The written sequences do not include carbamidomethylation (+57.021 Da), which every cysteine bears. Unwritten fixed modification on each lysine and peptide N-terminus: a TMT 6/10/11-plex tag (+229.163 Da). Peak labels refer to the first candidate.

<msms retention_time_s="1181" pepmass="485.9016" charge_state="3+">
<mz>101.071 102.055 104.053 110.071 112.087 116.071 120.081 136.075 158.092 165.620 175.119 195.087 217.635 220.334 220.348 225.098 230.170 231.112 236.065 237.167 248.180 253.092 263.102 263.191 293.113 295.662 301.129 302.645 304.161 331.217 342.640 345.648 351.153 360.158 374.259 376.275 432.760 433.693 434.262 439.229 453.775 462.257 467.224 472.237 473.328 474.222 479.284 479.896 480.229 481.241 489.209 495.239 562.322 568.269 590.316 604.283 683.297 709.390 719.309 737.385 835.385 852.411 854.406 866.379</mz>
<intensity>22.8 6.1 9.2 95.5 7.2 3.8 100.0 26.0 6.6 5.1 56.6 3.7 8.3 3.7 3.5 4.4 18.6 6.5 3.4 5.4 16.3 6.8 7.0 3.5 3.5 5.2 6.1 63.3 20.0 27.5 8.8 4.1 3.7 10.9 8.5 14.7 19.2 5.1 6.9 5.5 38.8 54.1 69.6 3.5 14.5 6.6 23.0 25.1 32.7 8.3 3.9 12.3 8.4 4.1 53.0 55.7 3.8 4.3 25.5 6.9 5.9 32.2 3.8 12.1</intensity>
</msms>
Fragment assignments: y1 at 175.12 | y2 at 304.16 | y3 at 467.22 | y4 at 604.28 | y4++ at 302.65 | y5 at 719.31 | y5++ at 360.16 | y6 at 866.38 | y6++ at 433.69 | b1 at 331.22 | b2 at 462.26 | b3 at 590.32 | b4 at 737.39 | b5 at 852.41 | b6++ at 495.24 | y1-NH3 at 158.09 | y5-H2O++ at 351.15 | y7-NH3++ at 489.21 | b5-NH3 at 835.39 | a2 at 434.26 | a3 at 562.32 | a4 at 709.39 | precursor-H2O+++ at 479.90 | precursor-NH3+++ at 480.23 | int(DH-CO) at 225.10 | int(DH) at 253.09 | int(FD) at 263.10 | int(YE) at 293.11 | int(HY) at 301.13 | imm(Q) at 101.07 | imm(E) at 102.06 | imm(M) at 104.05 | imm(H) at 110.07 | imm(R-NH3) at 112.09 | imm(F) at 120.08 | imm(Y) at 136.08 | tag ion at 230.17
Peptide: TMQFDHYER (prob. 99%)
Formula: C61[13C]4H95N16[15N]O19S
Matched intensity: 80%
Cleavages seen: 8 of 8
Protein: Elongation factor G (fusA, A0A6P1ZH09)
Protein positions: 670-678
Species: Oceanidesulfovibrio marinus
Peptide ends: one end was not made by the enzyme

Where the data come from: Sample organism: Oceanidesulfovibrio marinus. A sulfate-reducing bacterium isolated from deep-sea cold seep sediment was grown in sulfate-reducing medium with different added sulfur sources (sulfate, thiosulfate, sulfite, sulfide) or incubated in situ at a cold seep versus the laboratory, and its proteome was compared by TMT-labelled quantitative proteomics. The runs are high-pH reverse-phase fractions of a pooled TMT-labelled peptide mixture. enzyme=trypsin. Data were collected with HCD fragmentation on Q Exactive Plus.